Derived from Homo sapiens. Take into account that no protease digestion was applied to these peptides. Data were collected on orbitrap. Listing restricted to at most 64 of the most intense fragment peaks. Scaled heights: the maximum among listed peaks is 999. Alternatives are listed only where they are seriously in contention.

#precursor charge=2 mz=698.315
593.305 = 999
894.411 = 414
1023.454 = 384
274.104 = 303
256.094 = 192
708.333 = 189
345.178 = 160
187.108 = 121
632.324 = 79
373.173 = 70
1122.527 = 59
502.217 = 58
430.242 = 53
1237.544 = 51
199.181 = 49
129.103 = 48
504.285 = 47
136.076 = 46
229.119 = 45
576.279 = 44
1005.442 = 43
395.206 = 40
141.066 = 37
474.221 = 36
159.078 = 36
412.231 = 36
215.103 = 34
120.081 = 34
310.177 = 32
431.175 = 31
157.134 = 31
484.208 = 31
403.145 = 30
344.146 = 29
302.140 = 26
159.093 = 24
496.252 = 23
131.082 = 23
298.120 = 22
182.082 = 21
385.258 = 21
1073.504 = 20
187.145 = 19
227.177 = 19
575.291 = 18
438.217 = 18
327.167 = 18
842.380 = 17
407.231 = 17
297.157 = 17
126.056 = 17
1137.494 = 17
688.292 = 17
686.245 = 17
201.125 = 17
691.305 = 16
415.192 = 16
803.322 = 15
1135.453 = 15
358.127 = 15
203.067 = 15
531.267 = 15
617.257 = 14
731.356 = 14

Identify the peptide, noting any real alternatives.
ASDVEWDPTGRY
Est. probability: 0.99
Also possible: none

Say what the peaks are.
593.305 is y5 | 894.411 is y7 | 1023.454 is y8 | 274.104 is b3 | 256.094 is b3-H2O | 708.333 is y6 | 345.178 is a4 | 187.108 is int(DV-CO) | 373.173 is b4 | 1122.527 is y9 | 502.217 is b5 | 1237.544 is y10 | 136.076 is immonium Y | 229.119 is int(VE) | 576.279 is y5-NH3 | 1005.442 is y8-H2O | 395.206 is y3 | 141.066 is b2-H2O | 474.221 is a5 | 159.078 is b2 | 412.231 is int(PTGR) | 215.103 is int(DV) | 431.175 is int(SDVE) | 484.208 is b5-H2O | 344.146 is int(DVE) | 159.093 is immonium W | 496.252 is y4 | 131.082 is a2 | 182.082 is y1 | 575.291 is y5-H2O | 688.292 is b6 | 201.125 is int(VE-CO) | 691.305 is y6-NH3 | 803.322 is b7 | 203.067 is int(SD)